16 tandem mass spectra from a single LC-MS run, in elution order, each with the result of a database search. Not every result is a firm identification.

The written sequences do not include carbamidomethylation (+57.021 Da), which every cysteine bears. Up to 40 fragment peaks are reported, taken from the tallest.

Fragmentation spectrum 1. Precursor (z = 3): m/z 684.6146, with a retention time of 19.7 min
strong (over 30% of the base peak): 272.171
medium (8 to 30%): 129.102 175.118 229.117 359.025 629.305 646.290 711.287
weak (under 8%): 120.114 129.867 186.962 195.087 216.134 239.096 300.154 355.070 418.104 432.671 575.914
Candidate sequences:
1. IDASKNEEDEGHSNSS[Phospho]PR (leaning)
2. IDASKNEEDEGHSNS[Phospho]SPR (doubtful)
The peaks do not settle the modification site.
Peaks accounted for for the first candidate: 175.118 = y(1), 195.087 = int(GH), 216.134 = int(SK), 229.117 = b(2), 272.171 = y(2), 300.154 = b(3), 432.671 = y(7)++, 629.305 = y(6)-H3PO4

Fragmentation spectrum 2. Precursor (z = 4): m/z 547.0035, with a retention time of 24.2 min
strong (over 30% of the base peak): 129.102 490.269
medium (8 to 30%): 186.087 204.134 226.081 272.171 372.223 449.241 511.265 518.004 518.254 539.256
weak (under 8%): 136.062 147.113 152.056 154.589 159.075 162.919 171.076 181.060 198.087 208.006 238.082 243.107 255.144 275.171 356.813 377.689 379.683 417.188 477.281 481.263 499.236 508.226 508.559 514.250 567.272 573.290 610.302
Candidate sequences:
1. QNQGEGQHLQNS[Phospho]FKHPAGK (fairly confident)
Formula: C89H138N31O32P
Peaks accounted for: 129.102 = y(1)-H2O, 147.113 = y(1), 204.134 = y(2), 226.081 = b(2)-NH3, 243.107 = b(2), 255.144 = y(5)++, 275.171 = y(3), 372.223 = y(4)

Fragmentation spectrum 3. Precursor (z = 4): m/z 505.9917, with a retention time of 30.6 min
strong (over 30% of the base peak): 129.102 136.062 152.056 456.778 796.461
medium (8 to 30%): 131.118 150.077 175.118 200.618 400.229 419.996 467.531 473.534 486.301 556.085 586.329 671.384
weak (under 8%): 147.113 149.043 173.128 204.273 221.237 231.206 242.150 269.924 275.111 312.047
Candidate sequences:
1. S[Phospho]KSQSSGSSATHPISVPGAR (doubtful)
2. SKS[Phospho]QSSGSSATHPISVPGAR (doubtful)
3. SKSQS[Phospho]SGSSATHPISVPGAR (doubtful)
4. SKSQSS[Phospho]GSSATHPISVPGAR (doubtful)
The peaks do not settle the modification site.
Peaks accounted for for the first candidate: 175.118 = y(1), 200.618 = y(4)++, 400.229 = y(4), 586.329 = y(6), 796.461 = y(8)

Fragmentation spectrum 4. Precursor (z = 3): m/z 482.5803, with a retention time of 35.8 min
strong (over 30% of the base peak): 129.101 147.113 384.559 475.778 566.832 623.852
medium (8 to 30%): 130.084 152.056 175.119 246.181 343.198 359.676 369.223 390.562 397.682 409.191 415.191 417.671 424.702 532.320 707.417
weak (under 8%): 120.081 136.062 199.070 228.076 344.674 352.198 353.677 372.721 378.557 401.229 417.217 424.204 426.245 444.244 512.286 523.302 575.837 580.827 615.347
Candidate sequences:
1. TNS[Phospho]LSRPGALPPR (confident)
Formula: C58H101N20O21P
Peaks accounted for: 175.119 = y(1), 199.070 = b(2)-NH3, 352.198 = y(3)-NH3, 369.223 = y(3), 475.778 = y(9)++, 532.320 = y(10)++, 566.832 = y(11)-H3PO4++, 623.852 = y(12)-H3PO4++, 707.417 = y(7)

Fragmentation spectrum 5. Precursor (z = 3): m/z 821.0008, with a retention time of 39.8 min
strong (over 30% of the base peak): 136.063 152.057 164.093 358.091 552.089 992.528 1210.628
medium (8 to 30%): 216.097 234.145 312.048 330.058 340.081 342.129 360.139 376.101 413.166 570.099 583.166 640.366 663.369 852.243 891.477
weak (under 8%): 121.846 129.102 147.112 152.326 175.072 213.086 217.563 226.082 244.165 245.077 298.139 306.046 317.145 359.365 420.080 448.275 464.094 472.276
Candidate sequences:
1. DSHS[Phospho]SEEDEASSQTDLSQTISK (doubtful)
2. DSHSS[Phospho]EEDEASSQTDLSQTISK (doubtful)
3. DS[Phospho]HSSEEDEASSQTDLSQTISK (doubtful)
The peaks do not settle the modification site.
Peaks accounted for for the first candidate: 129.102 = y(1)-H2O, 147.112 = y(1), 175.072 = a(2), 234.145 = y(2), 448.275 = y(4), 663.369 = y(6), 852.243 = b(7), 891.477 = y(8), 992.528 = y(9)

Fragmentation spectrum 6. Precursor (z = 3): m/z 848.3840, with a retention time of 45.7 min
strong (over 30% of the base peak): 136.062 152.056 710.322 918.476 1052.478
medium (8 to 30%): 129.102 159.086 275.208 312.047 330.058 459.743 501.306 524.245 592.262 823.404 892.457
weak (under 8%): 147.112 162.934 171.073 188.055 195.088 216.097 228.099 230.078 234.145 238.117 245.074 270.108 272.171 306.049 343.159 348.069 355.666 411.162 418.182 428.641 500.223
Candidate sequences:
1. HGTDLWIDNMSSAVPNHS[Phospho]PEKK (confident)
Formula: C106H164N31O38PS
Peaks accounted for: 129.102 = y(1)-H2O, 147.112 = y(1), 195.088 = b(2), 230.078 = int(DN), 275.208 = y(2), 343.159 = int(IDN), 355.666 = b(6)++, 411.162 = b(4), 459.743 = y(8)-H3PO4++, 500.223 = y(8)-NH3++, 501.306 = y(4), 524.245 = b(5), 592.262 = b(10)++, 710.322 = b(6), 823.404 = b(7), 918.476 = y(8)-H3PO4, 1052.478 = b(9)

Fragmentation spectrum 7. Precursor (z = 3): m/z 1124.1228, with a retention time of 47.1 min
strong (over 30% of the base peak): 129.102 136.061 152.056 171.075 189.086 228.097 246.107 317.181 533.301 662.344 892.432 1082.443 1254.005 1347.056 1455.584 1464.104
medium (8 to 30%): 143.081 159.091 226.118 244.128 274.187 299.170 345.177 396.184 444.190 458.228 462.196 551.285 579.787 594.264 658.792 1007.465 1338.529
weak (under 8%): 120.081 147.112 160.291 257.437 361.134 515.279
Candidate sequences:
1. STGVSFWTQDSDENEQEQQS[Phospho]DTEEGSNKK (tentative)
2. STGVSFWTQDS[Phospho]DENEQEQQSDTEEGSNKK (doubtful)
The peaks do not settle the modification site.
Peaks accounted for for the first candidate: 120.081 = immonium F, 129.102 = y(1)-H2O, 147.112 = y(1), 159.091 = immonium W, 171.075 = b(2)-H2O, 189.086 = b(2), 226.118 = int(GVS-H2O), 228.097 = b(3)-H2O, 244.128 = int(GVS), 246.107 = b(3), 317.181 = a(4), 345.177 = b(4), 533.301 = y(5), 662.344 = y(6), 892.432 = y(8), 1007.465 = y(9), 1082.443 = y(19)-H3PO4++

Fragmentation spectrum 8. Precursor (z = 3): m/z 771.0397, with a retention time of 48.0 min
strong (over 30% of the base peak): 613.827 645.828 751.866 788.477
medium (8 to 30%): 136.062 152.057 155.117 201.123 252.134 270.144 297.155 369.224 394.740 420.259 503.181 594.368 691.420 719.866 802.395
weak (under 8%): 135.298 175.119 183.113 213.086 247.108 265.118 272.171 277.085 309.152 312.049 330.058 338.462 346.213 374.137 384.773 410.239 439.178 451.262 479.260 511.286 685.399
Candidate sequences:
1. LSS[Phospho]LNLTPDPEM[Oxidation]EPPPKPPR (leaning)
2. LS[Phospho]SLNLTPDPEM[Oxidation]EPPPKPPR (doubtful)
3. LSSLNLT[Phospho]PDPEM[Oxidation]EPPPKPPR (doubtful)
The peaks do not settle the modification site.
Peaks accounted for for the first candidate: 175.119 = y(1), 183.113 = b(2)-H2O, 201.123 = b(2), 213.086 = int(PD), 270.144 = b(3)-H3PO4, 272.171 = y(2), 277.085 = int(EM[Oxidation]), 346.213 = y(6)++, 369.224 = y(3), 374.137 = int(PEM[Oxidation]), 394.740 = y(7)++, 420.259 = int(PPPK), 439.178 = int(PDPE), 503.181 = int(PEM[Oxidation]E), 594.368 = y(5), 613.827 = y(11)-CH4SO++, 645.828 = y(11)++, 691.420 = y(6), 719.866 = y(13)-CH4SO++, 751.866 = y(13)++, 788.477 = y(7), 802.395 = y(14)++

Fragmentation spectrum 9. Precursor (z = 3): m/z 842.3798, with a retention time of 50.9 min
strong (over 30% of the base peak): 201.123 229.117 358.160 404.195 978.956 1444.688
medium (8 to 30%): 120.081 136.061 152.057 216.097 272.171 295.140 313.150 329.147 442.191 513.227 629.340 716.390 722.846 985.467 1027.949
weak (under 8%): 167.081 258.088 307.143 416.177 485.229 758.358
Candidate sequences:
1. DLELPSQEAPSFQGTES[Phospho]PKPCK (leaning)
2. DLELPSQEAPSFQGT[Phospho]ESPKPCK (doubtful)
The peaks do not settle the modification site.
Peaks accounted for for the first candidate: 120.081 = immonium F, 201.123 = a(2), 216.097 = int(SQ), 229.117 = b(2), 258.088 = int(PC), 295.140 = int(PSQ-H2O), 307.143 = y(2), 313.150 = int(PSQ), 329.147 = int(QEA), 358.160 = b(3), 404.195 = y(3), 416.177 = int(SQEA), 442.191 = int(PSQE), 513.227 = int(PSQEA), 629.340 = y(5), 722.846 = y(13)-H3PO4++, 758.358 = y(14)-H3PO4++, 978.956 = y(18)-H3PO4++, 985.467 = y(9)-H3PO4, 1027.949 = y(18)++, 1444.688 = y(13)-H3PO4

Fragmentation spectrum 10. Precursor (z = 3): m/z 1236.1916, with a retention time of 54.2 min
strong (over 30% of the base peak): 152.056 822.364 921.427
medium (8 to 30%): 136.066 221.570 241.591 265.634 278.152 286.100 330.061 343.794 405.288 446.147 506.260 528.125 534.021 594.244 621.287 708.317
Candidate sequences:
1. TS[Phospho]DPSAAVNHVSSTTSLGENYEDDDLVNSDEVMK (doubtful)
2. TSDPSAAVNHVS[Phospho]STTSLGENYEDDDLVNSDEVMK (doubtful)
3. TSDPSAAVNHVSSTTS[Phospho]LGENYEDDDLVNSDEVMK (doubtful)
4. TSDPSAAVNHVSS[Phospho]TTSLGENYEDDDLVNSDEVMK (doubtful)
The peaks do not settle the modification site.
Peaks accounted for for the first candidate: 278.152 = y(2), 286.100 = b(3)-H3PO4, 446.147 = int(NSDE), 506.260 = y(4), 621.287 = y(5), 708.317 = y(6), 822.364 = y(7), 921.427 = y(8)

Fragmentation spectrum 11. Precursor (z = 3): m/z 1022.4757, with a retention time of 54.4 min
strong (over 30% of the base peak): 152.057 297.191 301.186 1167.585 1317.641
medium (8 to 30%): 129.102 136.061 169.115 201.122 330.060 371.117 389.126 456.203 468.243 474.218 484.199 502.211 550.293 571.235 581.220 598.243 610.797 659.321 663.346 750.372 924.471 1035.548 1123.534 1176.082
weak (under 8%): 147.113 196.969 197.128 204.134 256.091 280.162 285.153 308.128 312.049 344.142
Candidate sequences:
1. GTDDLNPVTSTPAKPSS[Phospho]PPPEFSFNTPGK (tentative)
2. GTDDLNPVTST[Phospho]PAKPSSPPPEFSFNTPGK (doubtful)
3. GTDDLNPVTSTPAKPS[Phospho]SPPPEFSFNTPGK (doubtful)
4. GTDDLNPVTS[Phospho]TPAKPSSPPPEFSFNTPGK (doubtful)
The peaks do not settle the modification site.
Peaks accounted for for the first candidate: 129.102 = y(1)-H2O, 147.113 = y(1), 197.128 = int(PV), 201.122 = int(VT), 204.134 = y(2), 256.091 = b(3)-H2O, 297.191 = int(PAK), 301.186 = y(3), 344.142 = int(DDL), 371.117 = b(4)-H2O, 389.126 = b(4), 474.218 = a(5), 484.199 = b(5)-H2O, 502.211 = b(5), 598.243 = b(6)-H2O, 610.797 = y(11)++, 659.321 = y(12)++, 663.346 = y(6), 750.372 = y(7), 1123.534 = y(10), 1317.641 = y(12)

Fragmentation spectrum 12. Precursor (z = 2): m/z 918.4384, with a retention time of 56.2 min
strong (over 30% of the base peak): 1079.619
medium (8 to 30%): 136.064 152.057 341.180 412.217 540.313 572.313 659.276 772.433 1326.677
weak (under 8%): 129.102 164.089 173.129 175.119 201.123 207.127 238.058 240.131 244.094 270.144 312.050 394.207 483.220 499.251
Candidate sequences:
1. SLS[Phospho]AASCPPISLPAAASR (fairly confident)
2. S[Phospho]LSAASCPPISLPAAASR (doubtful)
The peaks do not settle the modification site.
Formula: C74H127N22O28PS
Peaks accounted for for the first candidate: 173.129 = a(2), 175.119 = y(1), 201.123 = b(2), 240.131 = int(PAA), 270.144 = b(3)-H3PO4, 341.180 = b(4)-H3PO4, 412.217 = b(5)-H3PO4, 499.251 = b(6)-H3PO4, 540.313 = y(11)++, 572.313 = y(6), 659.276 = b(7)-H3PO4, 772.433 = y(8), 1079.619 = y(11), 1326.677 = y(13)

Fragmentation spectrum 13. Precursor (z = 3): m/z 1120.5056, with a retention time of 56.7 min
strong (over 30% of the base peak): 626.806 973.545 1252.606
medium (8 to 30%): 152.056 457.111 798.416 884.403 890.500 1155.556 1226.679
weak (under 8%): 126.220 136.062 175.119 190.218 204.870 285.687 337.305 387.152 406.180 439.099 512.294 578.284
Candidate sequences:
1. T[Phospho]PPRDLPTIPGVTS[Phospho]PSSDEPPMEASQSHLR (leaning)
2. T[Phospho]PPRDLPTIPGVT[Phospho]SPSSDEPPMEASQSHLR (doubtful)
3. TPPRDLPT[Phospho]IPGVTS[Phospho]PSSDEPPMEASQSHLR (doubtful)
The peaks do not settle the modification site.
Peaks accounted for for the first candidate: 175.119 = y(1), 387.152 = int(PSSD), 512.294 = y(4), 578.284 = y(10)++, 626.806 = y(11)++, 798.416 = y(7), 884.403 = y(16)++, 973.545 = b(9)-H3PO4, 1155.556 = y(10), 1226.679 = b(12)-H3PO4, 1252.606 = y(11)

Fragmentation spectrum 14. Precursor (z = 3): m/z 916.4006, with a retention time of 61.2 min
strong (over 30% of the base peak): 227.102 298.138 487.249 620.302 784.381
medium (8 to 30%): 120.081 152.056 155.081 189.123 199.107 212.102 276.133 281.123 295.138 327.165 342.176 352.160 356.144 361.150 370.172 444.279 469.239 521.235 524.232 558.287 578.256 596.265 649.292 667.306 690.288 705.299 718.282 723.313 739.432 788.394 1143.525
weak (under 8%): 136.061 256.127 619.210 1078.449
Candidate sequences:
1. FQSCLSPEEPAPES[Phospho]PQVPEAPGGSAV (fairly confident)
Formula: C115H176N29O45PS
Peaks accounted for: 120.081 = immonium F, 189.123 = y(2), 212.102 = int(PGG), 276.133 = b(2), 298.138 = int(EPA), 356.144 = int(PEE), 361.150 = int(SCL), 370.172 = int(PGGSA), 469.239 = y(6)-H2O, 487.249 = y(6), 524.232 = int(PEEPA), 558.287 = y(7), 619.210 = int(PES[Phospho]PQ), 705.299 = b(6)-H2O, 718.282 = int(PES[Phospho]PQV), 723.313 = b(6), 784.381 = y(9), 1078.449 = b(9)

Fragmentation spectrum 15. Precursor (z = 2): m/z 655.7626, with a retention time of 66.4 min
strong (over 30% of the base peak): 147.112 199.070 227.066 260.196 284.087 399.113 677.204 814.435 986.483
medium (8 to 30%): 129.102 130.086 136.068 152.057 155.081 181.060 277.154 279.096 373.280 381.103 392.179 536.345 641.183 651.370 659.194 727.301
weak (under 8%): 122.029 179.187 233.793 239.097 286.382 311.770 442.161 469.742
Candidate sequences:
1. [Acetyl]-S[Phospho]DGDYDYLIK (confident)
Formula: C55H80N11O24P
Peaks accounted for: 129.102 = y(1)-H2O, 130.086 = y(1)-NH3, 147.112 = y(1), 227.066 = b(2)-H3PO4, 260.196 = y(2), 277.154 = int(YL), 279.096 = int(DY), 284.087 = b(3)-H3PO4, 373.280 = y(3), 392.179 = int(DYL), 399.113 = b(4)-H3PO4, 442.161 = int(YDY), 536.345 = y(4), 651.370 = y(5), 677.204 = b(6)-H3PO4, 814.435 = y(6), 986.483 = y(8)

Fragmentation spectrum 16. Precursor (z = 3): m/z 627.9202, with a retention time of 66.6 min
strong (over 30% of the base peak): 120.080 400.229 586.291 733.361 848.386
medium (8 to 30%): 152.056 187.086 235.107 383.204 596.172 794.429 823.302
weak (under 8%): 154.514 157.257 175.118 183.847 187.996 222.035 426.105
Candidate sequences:
1. S[Phospho]PGEY[Phospho]INIDFGEPGAR (fairly confident)
Formula: C76H114N20O32P2
Peaks accounted for: 120.080 = immonium F, 175.118 = y(1), 383.204 = y(4)-NH3, 400.229 = y(4), 586.291 = y(6), 596.172 = b(5)-H3PO4, 733.361 = y(7), 823.302 = b(7)-H3PO4, 848.386 = y(8)

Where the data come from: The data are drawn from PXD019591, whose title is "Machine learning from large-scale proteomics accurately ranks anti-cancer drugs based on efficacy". Sample: Homo sapiens. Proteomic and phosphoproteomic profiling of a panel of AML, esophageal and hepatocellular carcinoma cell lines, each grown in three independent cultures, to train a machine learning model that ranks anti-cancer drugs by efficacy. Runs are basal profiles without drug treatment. Sample details: material: cancer cell line. The protease here was trypsin. Instrument used: Q Exactive Plus.